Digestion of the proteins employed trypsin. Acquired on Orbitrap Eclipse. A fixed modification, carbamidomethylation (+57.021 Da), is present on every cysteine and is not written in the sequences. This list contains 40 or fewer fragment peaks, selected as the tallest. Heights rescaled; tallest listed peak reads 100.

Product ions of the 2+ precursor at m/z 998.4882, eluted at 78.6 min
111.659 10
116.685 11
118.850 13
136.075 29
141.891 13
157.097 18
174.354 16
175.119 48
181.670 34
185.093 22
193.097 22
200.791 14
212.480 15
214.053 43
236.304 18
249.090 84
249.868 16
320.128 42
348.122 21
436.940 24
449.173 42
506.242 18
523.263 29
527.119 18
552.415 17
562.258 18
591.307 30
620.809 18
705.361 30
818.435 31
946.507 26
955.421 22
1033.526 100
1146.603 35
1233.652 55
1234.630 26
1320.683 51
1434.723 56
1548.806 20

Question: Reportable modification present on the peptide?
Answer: Yes, as follows: oxidation on M2.

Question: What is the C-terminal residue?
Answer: Arginine (R).

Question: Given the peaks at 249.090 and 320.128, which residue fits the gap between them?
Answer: Here the gap is 71.038, a match for alanine (A) with its residue mass of 71.037.

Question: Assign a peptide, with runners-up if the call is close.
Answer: TM[+15.9949]AELNSSLSQLNSTVER, 99%

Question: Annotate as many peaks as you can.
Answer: y1 (175.119), b2-64 (185.093), b2 (249.090), b3 (320.128), int(M[+15.9949]AE) (348.122), b4 (449.173), b5 (562.258), y5 (591.307), y6 (705.361), y7 (818.435), y8 (946.507), y9 (1033.526), y10 (1146.603), y11 (1233.652), y12 (1320.683), y13 (1434.723)

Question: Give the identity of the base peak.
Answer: What appears at m/z 1033.526 is y9, namely the last 9 residues (SQLNSTVER), charge 1+.